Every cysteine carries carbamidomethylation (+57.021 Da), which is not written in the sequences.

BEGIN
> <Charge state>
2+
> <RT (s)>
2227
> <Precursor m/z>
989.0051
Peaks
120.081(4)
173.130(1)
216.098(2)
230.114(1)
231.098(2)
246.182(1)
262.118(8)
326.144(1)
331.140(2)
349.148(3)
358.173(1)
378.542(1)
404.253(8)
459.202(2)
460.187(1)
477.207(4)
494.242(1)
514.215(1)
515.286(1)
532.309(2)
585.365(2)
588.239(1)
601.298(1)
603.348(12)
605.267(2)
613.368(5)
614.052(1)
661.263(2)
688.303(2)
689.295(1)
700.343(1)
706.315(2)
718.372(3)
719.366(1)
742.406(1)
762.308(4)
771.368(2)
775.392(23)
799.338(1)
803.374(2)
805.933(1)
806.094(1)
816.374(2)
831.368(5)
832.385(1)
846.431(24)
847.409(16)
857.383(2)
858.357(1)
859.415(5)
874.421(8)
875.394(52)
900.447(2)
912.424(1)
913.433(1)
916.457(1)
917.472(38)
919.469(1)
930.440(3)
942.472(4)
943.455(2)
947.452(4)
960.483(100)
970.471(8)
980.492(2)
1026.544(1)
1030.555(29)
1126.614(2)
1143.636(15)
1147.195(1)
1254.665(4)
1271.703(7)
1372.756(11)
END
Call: FNSQQTQLLAAGDAQGTVK
Assignment confidence: firm
Alternatives: -
PTMs: none
Molecular formula: C84H137N25O30
Theoretical neutral mass: 1975.9963 Da
Backbone bonds with an ion: 15 of 18
Observed mass: 1975.996 Da
Stretches of unproven order: F1-N2, G16-T17, V18-K19
Interpreted peaks:
- y(10), 917.472
- y(11), 1030.555
- y(9), 846.431
- y(8), 775.392
- y(12), 1143.636
- y(6), 603.348
- y(14), 1372.756
- b(2), 262.118
- y(4), 404.253
- y(13), 1271.703
- b(4), 477.207
- imm F, 120.081
- b(8), 947.452
- y(13)-NH3, 1254.665
- y(7), 718.372
- b(3), 349.148
- b(8)-NH3, 930.440
- b(5), 605.267
- precursor-NH3²⁺, 980.492
- y(5), 532.309
- b(6)-H2O, 688.303
- b(7)-H2O, 816.374
- b(3)-H2O, 331.140
- y(12)-NH3, 1126.614
- b(6), 706.315
- y(10)-NH3, 900.447
- b(4)-H2O, 459.202
- int SQ, 216.098
- int QT, 230.114
- y(16)-H2O²⁺, 805.933
- y(15)-NH3²⁺, 742.406
- b(6)-NH3, 689.295
- y(5)-NH3, 515.286
- b(5)-NH3, 588.239
- y(2), 246.182
- a(8), 919.469
- int QQT, 358.173
- b(4)-NH3, 460.187

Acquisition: The sample originates from Homo sapiens. Fragmentation = HCD.